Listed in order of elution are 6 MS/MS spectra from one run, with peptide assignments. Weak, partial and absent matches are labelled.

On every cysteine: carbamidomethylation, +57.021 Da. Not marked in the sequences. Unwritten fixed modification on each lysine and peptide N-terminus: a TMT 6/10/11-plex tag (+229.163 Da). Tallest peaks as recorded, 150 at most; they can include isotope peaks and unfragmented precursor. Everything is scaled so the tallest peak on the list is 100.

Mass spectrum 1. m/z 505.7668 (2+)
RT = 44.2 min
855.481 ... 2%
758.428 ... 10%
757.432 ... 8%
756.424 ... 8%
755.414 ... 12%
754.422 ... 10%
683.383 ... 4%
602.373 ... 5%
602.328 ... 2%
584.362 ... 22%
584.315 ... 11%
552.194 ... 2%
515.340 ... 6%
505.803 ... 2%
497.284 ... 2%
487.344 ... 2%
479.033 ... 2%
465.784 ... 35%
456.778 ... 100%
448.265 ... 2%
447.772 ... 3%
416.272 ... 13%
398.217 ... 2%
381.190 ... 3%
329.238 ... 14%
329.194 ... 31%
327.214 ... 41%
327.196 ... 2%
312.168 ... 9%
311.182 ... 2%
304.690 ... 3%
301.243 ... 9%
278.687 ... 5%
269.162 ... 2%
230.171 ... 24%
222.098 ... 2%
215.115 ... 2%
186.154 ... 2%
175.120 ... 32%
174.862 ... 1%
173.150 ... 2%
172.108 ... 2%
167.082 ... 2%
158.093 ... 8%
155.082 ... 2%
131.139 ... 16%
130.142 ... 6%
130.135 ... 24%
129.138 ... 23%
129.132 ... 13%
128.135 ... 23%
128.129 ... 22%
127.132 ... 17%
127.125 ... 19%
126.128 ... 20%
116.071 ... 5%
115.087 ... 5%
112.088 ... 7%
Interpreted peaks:
175.120 → y1
329.194 → y3
329.238 → b1
416.272 → b2
515.340 → b3
158.093 → y1-NH3
215.115 → y2-NH3
311.182 → y3-H2O
312.168 → y3-NH3
398.217 → y4-H3PO4
497.284 → y5-H3PO4
584.315 → y6-H3PO4
584.362 → b4-H3PO4
301.243 → a1
487.344 → a3
456.778 → prec-H3PO4++
155.082 → internal-PG
112.088 → immonium R-NH3
230.171 → whole tag
126.128 → reporter
127.125 → reporter
127.132 → reporter
128.129 → reporter
128.135 → reporter
129.132 → reporter
129.138 → reporter
130.135 → reporter
130.142 → reporter
131.139 → reporter
Assignment: VSVS[Phospho]PGR
Match confidence: low

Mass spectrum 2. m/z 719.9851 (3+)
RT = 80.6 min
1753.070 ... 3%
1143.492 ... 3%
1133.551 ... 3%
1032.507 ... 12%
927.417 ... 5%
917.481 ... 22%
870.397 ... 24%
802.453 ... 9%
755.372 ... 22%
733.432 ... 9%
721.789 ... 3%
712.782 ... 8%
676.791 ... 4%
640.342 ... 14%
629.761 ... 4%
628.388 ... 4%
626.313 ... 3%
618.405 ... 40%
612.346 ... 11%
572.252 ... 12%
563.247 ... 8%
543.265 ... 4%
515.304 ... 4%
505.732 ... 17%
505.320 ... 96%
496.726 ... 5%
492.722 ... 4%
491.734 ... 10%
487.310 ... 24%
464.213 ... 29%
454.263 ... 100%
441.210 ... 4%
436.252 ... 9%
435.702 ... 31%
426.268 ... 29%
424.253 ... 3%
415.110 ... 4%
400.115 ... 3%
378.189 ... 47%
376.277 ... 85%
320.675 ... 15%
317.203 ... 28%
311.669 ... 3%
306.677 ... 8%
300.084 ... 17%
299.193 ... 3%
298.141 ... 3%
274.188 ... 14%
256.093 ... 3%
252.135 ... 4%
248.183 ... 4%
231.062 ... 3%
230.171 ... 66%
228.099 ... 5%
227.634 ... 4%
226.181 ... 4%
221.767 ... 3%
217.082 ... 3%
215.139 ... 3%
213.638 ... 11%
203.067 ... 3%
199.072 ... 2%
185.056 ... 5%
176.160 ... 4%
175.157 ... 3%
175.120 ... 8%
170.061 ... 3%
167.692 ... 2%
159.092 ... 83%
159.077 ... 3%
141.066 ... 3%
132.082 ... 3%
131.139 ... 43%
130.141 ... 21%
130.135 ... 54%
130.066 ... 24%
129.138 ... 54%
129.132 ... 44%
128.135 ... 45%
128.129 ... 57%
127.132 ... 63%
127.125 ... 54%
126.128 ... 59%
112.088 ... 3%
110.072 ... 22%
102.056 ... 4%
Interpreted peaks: none
Assignment: none found

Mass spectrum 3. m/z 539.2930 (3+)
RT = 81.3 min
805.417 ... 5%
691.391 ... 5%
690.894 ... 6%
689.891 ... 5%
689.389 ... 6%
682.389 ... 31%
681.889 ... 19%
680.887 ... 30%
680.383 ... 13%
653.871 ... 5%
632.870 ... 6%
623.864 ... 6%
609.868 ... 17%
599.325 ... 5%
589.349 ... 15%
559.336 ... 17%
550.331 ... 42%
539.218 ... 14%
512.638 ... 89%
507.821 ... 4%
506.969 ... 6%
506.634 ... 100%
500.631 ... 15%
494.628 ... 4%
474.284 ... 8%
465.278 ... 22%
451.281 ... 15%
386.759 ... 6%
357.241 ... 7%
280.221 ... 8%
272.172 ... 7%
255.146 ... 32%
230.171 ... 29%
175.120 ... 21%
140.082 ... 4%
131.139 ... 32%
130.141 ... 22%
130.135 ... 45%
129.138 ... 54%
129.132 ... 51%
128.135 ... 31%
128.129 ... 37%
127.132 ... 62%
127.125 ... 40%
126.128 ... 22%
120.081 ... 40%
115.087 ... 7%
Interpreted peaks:
175.120 → y1
272.172 → y2
589.349 → y5
805.417 → y7
599.325 → b7++
255.146 → y2-NH3
357.241 → b3-H3PO4++
465.278 → b5-H3PO4++
550.331 → b7-H3PO4++
623.864 → b8-H3PO4++
506.634 → prec-H3PO4+++
120.081 → immonium F
230.171 → whole tag
126.128 → reporter
127.125 → reporter
127.132 → reporter
128.129 → reporter
128.135 → reporter
129.132 → reporter
129.138 → reporter
130.135 → reporter
130.141 → reporter
131.139 → reporter
506.969 → prec-H3PO4+++ isotope
Assignment: KGS[Phospho]SELGFPR
Match confidence: high
Molecular formula: C63[13C]8H117N16[15N]2O22P; Explained intensity: 69%; Bonds covered: 5 of 9; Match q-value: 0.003; Protein: RING finger protein 208 (Rnf208, Q8K0W3)

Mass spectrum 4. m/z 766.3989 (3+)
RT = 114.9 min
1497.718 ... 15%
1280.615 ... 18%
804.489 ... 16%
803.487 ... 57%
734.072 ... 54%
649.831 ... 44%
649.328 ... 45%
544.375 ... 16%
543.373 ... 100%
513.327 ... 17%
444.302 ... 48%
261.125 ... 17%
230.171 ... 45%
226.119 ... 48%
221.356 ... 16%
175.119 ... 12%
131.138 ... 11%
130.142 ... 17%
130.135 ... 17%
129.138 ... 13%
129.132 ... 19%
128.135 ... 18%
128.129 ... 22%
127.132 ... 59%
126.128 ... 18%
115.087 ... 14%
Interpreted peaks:
175.119 → y1
444.302 → b2
543.373 → b3
803.487 → b5
513.327 → y4-H3PO4
649.328 → y11-H3PO4++
226.119 → internal-PQ
261.125 → internal-PY
230.171 → whole tag
126.128 → reporter
127.132 → reporter
128.129 → reporter
128.135 → reporter
129.132 → reporter
129.138 → reporter
130.135 → reporter
130.142 → reporter
131.138 → reporter
544.375 → b3 isotope
649.831 → y11-H3PO4++ isotope
804.489 → b5 isotope
Assignment: LTVPYVPQVTDEDRLS[Phospho]R
Match confidence: high
Molecular formula: C95[13C]4H163N25[15N]O34P; Explained intensity: 85%; Bonds covered: 4 of 16; Protein: Protein EFR3 homolog A (Efr3a, Q8BG67)

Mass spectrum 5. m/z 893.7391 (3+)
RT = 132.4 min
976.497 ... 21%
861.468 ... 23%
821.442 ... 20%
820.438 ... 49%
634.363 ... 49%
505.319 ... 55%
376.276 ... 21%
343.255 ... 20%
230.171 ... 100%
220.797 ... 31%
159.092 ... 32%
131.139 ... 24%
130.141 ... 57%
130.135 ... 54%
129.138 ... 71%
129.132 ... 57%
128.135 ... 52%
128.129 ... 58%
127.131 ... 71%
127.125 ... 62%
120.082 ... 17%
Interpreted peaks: none
Assignment: no confident match

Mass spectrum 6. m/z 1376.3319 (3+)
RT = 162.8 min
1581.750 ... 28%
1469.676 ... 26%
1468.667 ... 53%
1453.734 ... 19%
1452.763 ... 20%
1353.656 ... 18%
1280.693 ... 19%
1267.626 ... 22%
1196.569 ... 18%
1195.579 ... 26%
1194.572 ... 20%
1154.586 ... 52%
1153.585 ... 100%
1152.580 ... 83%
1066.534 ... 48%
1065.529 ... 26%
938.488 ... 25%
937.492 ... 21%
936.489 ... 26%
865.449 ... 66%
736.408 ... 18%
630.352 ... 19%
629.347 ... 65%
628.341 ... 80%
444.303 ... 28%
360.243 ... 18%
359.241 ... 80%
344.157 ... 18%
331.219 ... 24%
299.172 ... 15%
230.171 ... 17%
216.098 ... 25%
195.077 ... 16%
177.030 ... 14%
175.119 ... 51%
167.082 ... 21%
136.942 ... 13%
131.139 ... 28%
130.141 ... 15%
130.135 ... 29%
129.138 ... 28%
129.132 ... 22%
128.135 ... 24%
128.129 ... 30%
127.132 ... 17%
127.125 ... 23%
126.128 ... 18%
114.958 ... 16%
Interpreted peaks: none
Assignment: unknown

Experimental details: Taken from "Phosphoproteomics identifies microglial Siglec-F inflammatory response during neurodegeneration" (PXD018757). In terms of species, the sample is from Mus musculus. Urea lysis, trypsin digestion, TMT 6/10-plex labelling, pTyr IP plus IMAC, pSer/pThr motif IP, high-pH fractionation, Fe-NTA; nanoLC-MS/MS on Q Exactive Plus/HF-X Orbitrap, HCD. Sample conditions: method: TMT labelled, phosphopeptide enrichment, LC-MS/MS. Protein cleavage by trypsin. Fragmentation by HCD.